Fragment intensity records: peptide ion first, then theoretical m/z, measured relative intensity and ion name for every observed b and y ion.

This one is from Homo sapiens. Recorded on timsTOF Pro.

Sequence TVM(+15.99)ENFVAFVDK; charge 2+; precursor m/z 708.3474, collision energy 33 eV
[348.159,93] "b3"
[361.208,58] "y3"
[477.201,50] "b4"
[508.277,48] "y4"
[579.314,100] "y5"
[591.244,55] "b5"
[678.382,62] "y6"
[738.313,13] "b6"
[825.451,23] "y7"
[837.381,24] "b7"
[908.418,36] "b8"
[939.493,30] "y8"
[1055.487,23] "b9"
[1068.536,83] "y9"
[1215.571,99] "y10"

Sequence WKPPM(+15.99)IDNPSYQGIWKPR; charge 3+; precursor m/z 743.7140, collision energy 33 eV
[616.333,44] "y10²⁺"
[673.316,53] "b11²⁺"
[699.430,10] "y5"
[737.345,100] "b12²⁺"
[756.452,51] "y6"
[769.407,52] "b6"
[957.980,22] "y16²⁺"

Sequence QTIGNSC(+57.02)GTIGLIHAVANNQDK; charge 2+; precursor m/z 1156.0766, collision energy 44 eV
[761.325,100] "b7"
[859.427,54] "y8"
[1109.570,31] "y10"
[1202.583,62] "b12"
[1315.667,15] "b13"

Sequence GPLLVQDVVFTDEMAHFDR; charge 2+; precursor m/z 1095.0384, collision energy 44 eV
[155.081,16] "b2"
[480.318,49] "b5"
[574.273,100] "y4"
[723.404,93] "b7"
[822.472,81] "b8"
[1121.468,53] "y9"
[1268.536,70] "y10"
[1466.673,21] "y12"

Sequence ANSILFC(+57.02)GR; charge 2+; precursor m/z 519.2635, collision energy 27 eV
[273.119,15] "b3"
[386.203,7] "b4"
[392.171,35] "y3"
[539.240,65] "y4"
[646.356,15] "b6"
[652.324,100] "y5"
[765.408,20] "y6"
[806.387,25] "b7"
[852.440,8] "y7"

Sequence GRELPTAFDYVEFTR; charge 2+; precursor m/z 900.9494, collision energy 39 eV
[343.172,60] "b3"
[552.278,61] "y4"
[814.409,100] "y6"
[987.489,46] "b9"
[1345.642,24] "y11"

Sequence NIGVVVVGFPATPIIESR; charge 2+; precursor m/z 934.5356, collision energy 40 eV
[228.134,8] "b2"
[285.156,76] "b3"
[384.224,58] "b4"
[391.194,36] "y3"
[483.293,100] "b5"
[504.278,50] "y4"
[582.361,68] "b6"
[681.429,38] "b7"
[714.414,8] "y6"
[738.451,8] "b8"
[815.462,32] "y7"
[885.519,8] "b9"
[886.499,16] "y8"
[983.552,93] "y9"
[1053.609,9] "b11"
[1130.620,32] "y10"
[1187.642,39] "y11"
[1286.710,9] "y12"
[1385.779,40] "y13"
[1484.847,29] "y14"

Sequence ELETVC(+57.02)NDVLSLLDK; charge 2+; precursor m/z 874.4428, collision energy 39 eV
[243.134,48] "b2"
[262.140,29] "y2"
[372.177,9] "b3"
[375.224,51] "y3"
[473.224,100] "b4"
[488.308,18] "y4"
[572.293,34] "b5"
[575.340,72] "y5"
[688.424,53] "y6"
[787.492,22] "y7"
[902.519,21] "y8"
[961.393,9] "b8"
[1016.562,54] "y9"
[1060.462,44] "b9"
[1173.546,73] "b10"
[1176.593,74] "y10"
[1260.578,21] "b11"
[1275.661,37] "y11"
[1373.662,61] "b12"
[1376.709,36] "y12"
[1505.752,44] "y13"

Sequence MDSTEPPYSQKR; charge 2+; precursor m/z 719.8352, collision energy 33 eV
[564.197,20] "b5"
[681.368,96] "y5"
[758.303,46] "b7"
[778.421,53] "y6"
[875.473,100] "y7"
[1004.516,25] "y8"
[1105.564,42] "y9"
[1192.596,24] "y10"

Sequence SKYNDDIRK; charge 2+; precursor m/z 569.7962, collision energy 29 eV
[216.134,100] "b2"
[416.298,88] "y3"
[493.241,82] "b4"
[531.325,93] "y4"
[608.267,60] "b5"
[646.352,46] "y5"
[723.294,51] "b6"
[760.395,58] "y6"
[923.458,77] "y7"
[992.480,60] "b8"

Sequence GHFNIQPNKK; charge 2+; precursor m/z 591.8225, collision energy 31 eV
[342.156,22] "b3"
[456.199,36] "b4"
[486.303,100] "y4"
[569.283,27] "b5"
[614.362,51] "y5"
[697.342,66] "b6"
[727.446,44] "y6"
[841.489,28] "y7"
[908.437,53] "b8"
[988.557,49] "y8"

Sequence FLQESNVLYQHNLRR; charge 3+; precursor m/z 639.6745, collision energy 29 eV
[261.160,83] "b2"
[389.218,39] "b3"
[493.768,45] "y7²⁺"
[518.261,36] "b4"
[550.310,51] "y8²⁺"
[656.865,37] "y10²⁺"
[695.406,7] "y5"
[700.381,58] "y11²⁺"
[764.903,87] "y12²⁺"
[818.404,16] "b7"
[823.465,33] "y6"
[828.932,100] "y13²⁺"
[885.474,53] "y14²⁺"